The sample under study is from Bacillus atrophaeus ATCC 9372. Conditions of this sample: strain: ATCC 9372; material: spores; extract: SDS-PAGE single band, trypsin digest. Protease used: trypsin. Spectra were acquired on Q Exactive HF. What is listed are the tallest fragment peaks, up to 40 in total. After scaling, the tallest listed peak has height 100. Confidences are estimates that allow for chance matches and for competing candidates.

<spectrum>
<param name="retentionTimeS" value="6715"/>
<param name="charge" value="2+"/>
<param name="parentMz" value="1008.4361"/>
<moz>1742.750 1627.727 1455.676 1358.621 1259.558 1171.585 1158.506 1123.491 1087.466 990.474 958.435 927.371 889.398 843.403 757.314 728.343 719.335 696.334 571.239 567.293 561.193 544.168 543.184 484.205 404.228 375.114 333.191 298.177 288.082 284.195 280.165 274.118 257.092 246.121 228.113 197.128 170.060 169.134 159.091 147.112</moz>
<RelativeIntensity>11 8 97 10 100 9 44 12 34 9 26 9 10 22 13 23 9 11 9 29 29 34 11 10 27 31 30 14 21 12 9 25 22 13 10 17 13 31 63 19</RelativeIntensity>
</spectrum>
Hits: {"WSN(deam)GDPVTAEDFEYAWK": "99%"}
Chemical formula: C93H122N20O31 | Calculated mass: 2014.8585 Da | Precursor mass error: -0.4 ppm | Intensity explained: 88% | Bond coverage: 14 of 16 | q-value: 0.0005 | Protein match: Oligopeptide ABC transporter (Binding lipoprotein) (BATR1942_03350, A0ABM5LUU7) | Location: 110-126
Matched peaks:
- y1, 147.112
- imm(W), 159.091
- internal PV-CO, 169.134
- internal PV, 197.128
- a2, 246.121
- b2, 274.118
- internal PVT-H2O, 280.165
- internal N(deam)GD, 288.082
- internal PVT, 298.177
- y2, 333.191
- internal SN(deam)GD, 375.114
- y3, 404.228
- b5-H2O, 543.184
- b5-NH3, 544.168
- b5, 561.193
- y4, 567.293
- y9-NH3 2+, 571.239
- y5, 696.334
- y12-H2O 2+, 719.335
- y12 2+, 728.343
- b7, 757.314
- y6, 843.403
- y7, 958.435
- y8, 1087.466
- y9, 1158.506
- y10, 1259.558
- y11, 1358.621
- y12, 1455.676
- y14, 1627.727
- y15, 1742.750